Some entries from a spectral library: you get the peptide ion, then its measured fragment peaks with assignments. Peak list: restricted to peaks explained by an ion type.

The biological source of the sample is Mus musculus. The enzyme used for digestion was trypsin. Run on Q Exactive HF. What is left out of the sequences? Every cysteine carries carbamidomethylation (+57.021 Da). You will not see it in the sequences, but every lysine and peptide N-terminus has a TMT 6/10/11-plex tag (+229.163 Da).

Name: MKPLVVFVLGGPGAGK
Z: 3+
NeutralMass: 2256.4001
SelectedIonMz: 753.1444
Mz: [120.081,212.104,230.170,376.276,433.297,464.806,514.341,561.356,563.875,637.411,658.409,715.429,718.469,772.453,885.537,1027.675]
height: [90,6,100,27,30,31,52,9,50,30,19,16,6,10,6,8]
label: ["Imm-F","int(GGP)","whole tag","y1","y2","b4^2","b5^2","y4","b6^2","b7^2","y5","y6","b2","y7","y8","b5"]
Probability correct: 0.99

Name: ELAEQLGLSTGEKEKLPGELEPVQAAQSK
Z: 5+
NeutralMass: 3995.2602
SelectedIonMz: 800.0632
Mz: [143.082,155.082,169.134,172.108,197.129,200.103,230.170,271.141,284.125,287.182,325.187,331.218,359.213,376.276,397.208,422.248,463.308,472.297,526.252,543.334,573.357,574.340,591.367,662.404,672.377,733.441,767.781,805.476,856.834,861.499,899.848,913.520,937.542,970.541,972.542,980.557,1012.907,1083.626,1151.167,1207.711]
height: [6,8,29,5,18,14,72,6,12,12,23,8,19,73,5,6,100,16,11,26,9,22,59,36,25,33,13,19,6,6,28,8,16,17,5,56,9,10,5,7]
label: ["int(AA)","int(PG)","int(PV-CO)","int(QA-CO)","int(PV)","int(QA)","whole tag","int(QAA)","int(PGE)","y3-H2O^2","int(PVQ)","a1","b1","y1","int(LPGE)","y6-H2O^2","y2","b2","int(PGELE)","b3","y3-H2O","y3-NH3","y3","y4","b4","y5","b15^3","b16^3","b18^3","y6","b19^3","b6","b20^3","b7","b14^2","b21^3","b22^3","b8","b15^2","b16^2"]
Probability correct: 0.99

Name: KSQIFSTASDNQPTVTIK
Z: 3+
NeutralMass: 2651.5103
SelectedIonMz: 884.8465
Mz: [120.081,171.113,173.129,181.098,199.108,201.124,230.078,230.171,242.150,337.734,376.276,392.758,399.224,401.763,458.306,489.361,531.840,559.435,566.351,575.356,587.429,590.409,616.875,625.880,652.393,661.399,674.461,689.477,704.914,753.423,762.429,774.525,790.525,802.520,810.941,819.451,869.568,874.967,887.575,915.604,998.609,1034.677,1062.674,1149.708,1250.753,1523.851]
height: [7,10,6,19,10,5,5,68,8,7,100,4,8,50,38,48,46,5,15,37,19,83,24,26,11,13,7,25,8,6,26,8,22,32,4,13,5,4,59,21,5,6,16,9,6,6]
label: ["Imm-F","int(PT-CO)","int(TV-CO)","int(PT-H2O)","int(PT)","int(TV)","int(DN)","whole tag","int(QI)","b2^2","y1","b3-H2O^2","int(PTVT)","b3^2","b4^2","y2","b5^2","a1","b6-H2O^2","b6^2","b1","y3","b7-H2O^2","b7^2","b8-H2O^2","b8^2","b2","y4","b9^2","b10-H2O^2","b10^2","a3","y5","b3","b11-NH3^2","b11^2","y6-H2O","b12-NH3^2","y6","b4","y7-NH3","a5","b5","b6","b7","b10"]
Probability correct: 0.99

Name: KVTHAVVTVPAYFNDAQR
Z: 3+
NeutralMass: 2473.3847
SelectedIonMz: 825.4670
Mz: [120.081,136.076,141.102,158.092,169.097,175.119,200.103,209.103,230.170,294.217,301.114,332.160,343.752,374.214,377.145,385.270,394.275,453.800,462.805,498.323,547.857,586.257,587.428,597.392,603.283,638.910,686.495,708.298,750.353,787.544,896.607,913.415,924.603,984.453,995.641,1064.479,1081.505,1180.575,1281.620,1380.690]
height: [4,5,6,4,10,18,3,2,26,4,2,8,5,29,3,2,13,4,73,100,46,4,8,12,3,25,5,3,4,7,3,5,4,7,3,3,36,4,8,5]
label: ["Imm-F","Imm-Y","int(PA-CO)","y1-NH3","int(PA)","y1","int(AQ)","int(HA)","whole tag","b1^2","int(NDA)","int(PAY)","b2^2","y3","int(FND)","b3-H2O^2","b3^2","b4-H2O^2","b4^2","b5^2","b6^2","y5-NH3","b1","b7^2","y5","b8-H2O^2","b2","int(PAYFND)","y6","b3","a4","y7","b4","y8","b5","y9-NH3","y9","y10","y11","y12"]
Probability correct: 0.99

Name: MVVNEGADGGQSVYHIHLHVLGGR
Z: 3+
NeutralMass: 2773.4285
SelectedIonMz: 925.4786
Mz: [136.076,158.092,175.119,186.087,209.140,215.114,223.155,230.170,237.135,244.093,251.150,255.109,273.119,273.134,289.162,301.129,333.215,350.218,358.135,361.210,388.208,402.245,414.214,432.284,460.279,487.278,501.314,559.347,621.347,638.374,673.390,751.457,774.438,802.433,859.454,888.515,930.491,1001.600,1045.518,1102.542,1138.659,1159.562,1301.722,1374.650]
height: [24,16,28,14,18,11,30,99,24,15,47,12,14,16,29,25,26,27,10,79,12,29,10,20,80,12,26,75,13,60,44,48,11,37,39,100,27,47,47,17,30,19,20,10]
label: ["Imm-Y","y1-NH3","y1","int(GQ)","int(HV-CO)","y2-NH3","int(HI-CO)","whole tag","int(HV)","int(NE)","int(HI)","int(GQS-H2O)","int(GQS)","int(YH-CO)","y3","int(YH)","a1","int(LHV)","int(DGGQ)","b1","int(HIH)","y4","int(YHI)","a2","b2","int(HLHV)","y5","b3","y6-NH3","y6","b4","y7","a5","b5","b6","y8","b7","y9","b8","b9","y10","b10","y11","b12"]
Probability correct: 0.90